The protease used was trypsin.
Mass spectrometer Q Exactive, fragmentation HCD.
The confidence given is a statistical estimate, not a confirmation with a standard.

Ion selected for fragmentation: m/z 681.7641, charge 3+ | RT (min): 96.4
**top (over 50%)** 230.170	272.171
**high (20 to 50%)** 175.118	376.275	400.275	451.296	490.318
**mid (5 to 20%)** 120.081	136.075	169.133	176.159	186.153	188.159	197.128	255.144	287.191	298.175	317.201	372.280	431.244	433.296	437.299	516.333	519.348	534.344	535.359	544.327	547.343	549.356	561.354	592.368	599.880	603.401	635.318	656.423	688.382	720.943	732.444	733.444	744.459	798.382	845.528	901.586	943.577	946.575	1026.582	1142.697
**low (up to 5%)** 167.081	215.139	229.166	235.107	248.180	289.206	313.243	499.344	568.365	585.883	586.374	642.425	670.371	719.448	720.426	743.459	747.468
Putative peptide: [TMT6plex]-SNLK[TMT6plex]PVTLELGGK[TMT6plex]
Match probability: 99%
Could also be: none in contention
Mass error: -0.2 ppm
Intensity explained: 46%
Bond coverage: 11 of 12
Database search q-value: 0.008
Measured neutral mass: 2042.270 Da
Peak annotations: y1 376.275 | y2 433.296 | y3 490.318 | y4 603.401 | y5 732.444 | y6 845.528 | y7 946.575 | y9 1142.697 | b1 317.201 | b2 431.244 | b3 544.327 | b4 901.586 | b4^2+ 451.296 | b6^2+ 549.356 | b7^2+ 599.880 | b8^2+ 656.423 | b9^2+ 720.943 | y4-NH3 586.374 | a1 289.206 | a3 516.333 | int. PVT 298.175 | cleaved tag 230.170